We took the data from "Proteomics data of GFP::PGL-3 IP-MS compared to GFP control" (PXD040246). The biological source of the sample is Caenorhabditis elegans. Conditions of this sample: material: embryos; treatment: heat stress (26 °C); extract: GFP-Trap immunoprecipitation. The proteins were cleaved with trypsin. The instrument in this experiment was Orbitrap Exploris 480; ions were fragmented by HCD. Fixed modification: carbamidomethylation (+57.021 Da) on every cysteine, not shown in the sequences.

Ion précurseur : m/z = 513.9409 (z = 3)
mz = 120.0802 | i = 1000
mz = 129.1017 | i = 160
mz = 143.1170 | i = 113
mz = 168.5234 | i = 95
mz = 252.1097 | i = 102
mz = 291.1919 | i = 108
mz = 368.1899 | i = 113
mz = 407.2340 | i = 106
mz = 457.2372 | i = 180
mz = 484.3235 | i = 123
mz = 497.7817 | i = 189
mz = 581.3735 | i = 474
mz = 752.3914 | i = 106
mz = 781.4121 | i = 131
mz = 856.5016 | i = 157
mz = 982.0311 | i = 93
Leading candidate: DGFINHFQPPLVR
Estimated confidence: 0.90
Mods: none
Molecular formula: C72H106N20O18
Bonds covered: 3 of 12
Protein: Probable cleavage and polyadenylation specificity factor subunit 1 (cpsf-1, Q9N4C2)
Position in protein: 131-143
Protein's organism: Caenorhabditis elegans
Measured neutral mass: 1538.801 Da
Residues the ladder does not order: D1-H6, F7-Q8, P10-R13
Peak assignments:
y4 484.3235
y5 581.3735
y5++ 291.1919
y7 856.5016
internal-NH 252.1097
imm F 120.0802